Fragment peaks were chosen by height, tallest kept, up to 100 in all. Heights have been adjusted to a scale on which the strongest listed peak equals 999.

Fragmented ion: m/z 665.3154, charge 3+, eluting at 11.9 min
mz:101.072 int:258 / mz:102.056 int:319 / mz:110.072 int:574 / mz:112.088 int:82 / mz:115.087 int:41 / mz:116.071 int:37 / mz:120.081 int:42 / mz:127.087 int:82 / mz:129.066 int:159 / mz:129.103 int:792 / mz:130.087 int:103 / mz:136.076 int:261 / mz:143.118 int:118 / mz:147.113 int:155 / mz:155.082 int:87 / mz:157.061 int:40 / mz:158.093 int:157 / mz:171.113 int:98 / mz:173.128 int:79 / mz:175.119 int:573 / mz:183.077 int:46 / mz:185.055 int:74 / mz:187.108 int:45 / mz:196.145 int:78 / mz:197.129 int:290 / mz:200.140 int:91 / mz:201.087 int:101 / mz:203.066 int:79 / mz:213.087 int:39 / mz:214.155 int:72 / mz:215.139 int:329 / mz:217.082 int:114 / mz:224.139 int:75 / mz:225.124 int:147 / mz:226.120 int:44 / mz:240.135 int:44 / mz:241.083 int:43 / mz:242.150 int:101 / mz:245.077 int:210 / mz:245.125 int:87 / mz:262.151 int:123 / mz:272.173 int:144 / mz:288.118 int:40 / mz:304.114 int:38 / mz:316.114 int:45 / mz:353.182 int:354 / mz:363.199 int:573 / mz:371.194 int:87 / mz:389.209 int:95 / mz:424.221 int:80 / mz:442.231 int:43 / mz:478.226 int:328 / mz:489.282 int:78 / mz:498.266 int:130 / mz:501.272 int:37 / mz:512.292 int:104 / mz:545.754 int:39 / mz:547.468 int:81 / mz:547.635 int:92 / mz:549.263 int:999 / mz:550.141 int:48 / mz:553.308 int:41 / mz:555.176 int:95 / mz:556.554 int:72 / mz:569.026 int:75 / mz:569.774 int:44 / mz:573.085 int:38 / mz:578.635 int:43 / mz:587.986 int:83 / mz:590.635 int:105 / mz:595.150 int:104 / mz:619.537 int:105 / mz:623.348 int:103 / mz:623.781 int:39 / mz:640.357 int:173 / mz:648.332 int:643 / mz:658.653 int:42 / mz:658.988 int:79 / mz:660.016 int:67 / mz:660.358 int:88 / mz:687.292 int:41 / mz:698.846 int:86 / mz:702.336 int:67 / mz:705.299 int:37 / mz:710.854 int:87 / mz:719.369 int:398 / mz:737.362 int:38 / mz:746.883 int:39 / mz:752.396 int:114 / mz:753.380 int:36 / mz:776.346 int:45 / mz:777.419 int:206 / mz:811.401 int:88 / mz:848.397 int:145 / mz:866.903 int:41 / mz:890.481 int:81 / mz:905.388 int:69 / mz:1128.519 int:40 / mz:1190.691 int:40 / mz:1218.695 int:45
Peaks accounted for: 175.119 is y1 | 262.151 is y2 | 363.199 is y3 | 478.226 is y4 | 549.263 is y5 | 648.332 is y6 | 719.369 is y7 | 371.194 is b3 | 442.231 is b4 | 866.903 is b17^2 | 158.093 is y1-NH3 | 245.125 is y2-NH3 | 702.336 is y7-NH3 | 225.124 is b2-H2O | 353.182 is b3-H2O | 424.221 is b4-H2O | 623.348 is b6-H2O | 752.396 is b7-H2O | 753.380 is b7-NH3 | 1128.519 is b11-H2O | 102.056 is a1 | 215.139 is a2 | 143.118 is int. AV-CO | 171.113 is int. AV | 183.077 is int. AE-H2O | 185.055 is int. SD-H2O | 200.140 is int. AK | 201.087 is int. AE | 203.066 is int. SD | 214.155 is int. LQ-CO | 217.082 is int. ES | 242.150 is int. LQ | 245.077 is int. DE | 288.118 is int. AES | 304.114 is int. ESS | 316.114 is int. DEA | 101.072 is Q immonium | 112.088 is R-NH3 immonium
Call: ELQAKAESSSDEAVADTSR - 0.99
Modified residues: none
Elemental formula: C79H132N24O36
Calculated mass: 1992.9236 Da
Protein match: Laminin subunit alpha-4 (LAMA4, Q16363)
Taxon: Homo sapiens
Precursor neutral mass: 1992.924 Da

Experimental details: The sample under study is from Homo sapiens. The sample: material: primary fibroblasts; treatment: untreated control; extract: cytoplasmic fraction; method: LC-MS/MS data-dependent, Q Exactive, label-free. The peptides come from proteins digested with trypsin. Spectra were acquired by HCD fragmentation.